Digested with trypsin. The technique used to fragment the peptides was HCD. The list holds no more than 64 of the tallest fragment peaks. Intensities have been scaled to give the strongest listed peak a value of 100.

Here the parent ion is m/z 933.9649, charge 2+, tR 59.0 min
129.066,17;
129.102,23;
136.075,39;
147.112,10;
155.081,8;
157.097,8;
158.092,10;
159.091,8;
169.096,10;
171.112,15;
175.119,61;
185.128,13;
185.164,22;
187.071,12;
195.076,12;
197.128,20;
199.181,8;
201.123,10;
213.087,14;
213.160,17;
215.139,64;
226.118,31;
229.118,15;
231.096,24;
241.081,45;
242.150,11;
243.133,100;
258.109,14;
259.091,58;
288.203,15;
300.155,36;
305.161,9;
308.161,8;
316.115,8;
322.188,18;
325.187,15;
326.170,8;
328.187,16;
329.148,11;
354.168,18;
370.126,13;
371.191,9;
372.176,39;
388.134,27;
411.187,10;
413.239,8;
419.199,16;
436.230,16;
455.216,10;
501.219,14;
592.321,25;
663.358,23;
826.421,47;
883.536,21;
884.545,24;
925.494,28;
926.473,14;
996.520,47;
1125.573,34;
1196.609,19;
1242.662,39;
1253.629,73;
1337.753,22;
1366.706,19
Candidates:
1. IEEELGAEAVYAGVNFR [very strong, 99%]
Modified residues: none
Formula: C83H127N21O28
Matched intensity: 71%
Bond coverage: 14 of 16
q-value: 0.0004
Order not shown by the fragments: I1-E2, G13-V14
Peak annotations: 175.119 (y1 +R), 322.188 (y2 +F), 436.230 (y3 +N), 592.321 (y5 +GV), 663.358 (y6 +A), 826.421 (y7 +Y), 925.494 (y8 +V), 996.520 (y9 +A), 1125.573 (y10 +E), 1196.609 (y11 +A), 1253.629 (y12 +G), 1366.706 (y13 +L), 243.133 (b2 +IE), 372.176 (b3 +E), 501.219 (b4 +E), 158.092 (y1-NH3), 305.161 (y2-NH3), 419.199 (y3-NH3), 354.168 (b3-H2O), 215.139 (a2), 129.066 (int GA), 129.102 (int GV-CO), 157.097 (int GV), 171.112 (int LG), 231.096 (int EE-CO), 241.081 (int EE-H2O), 242.150 (int LGA), 258.109 (int GAE), 259.091 (int EE), 300.155 (int ELG), 329.148 (int GAEA), 370.126 (int EEE-H2O), 371.191 (int ELGA), 388.134 (int EEE), 136.075 (imm Y)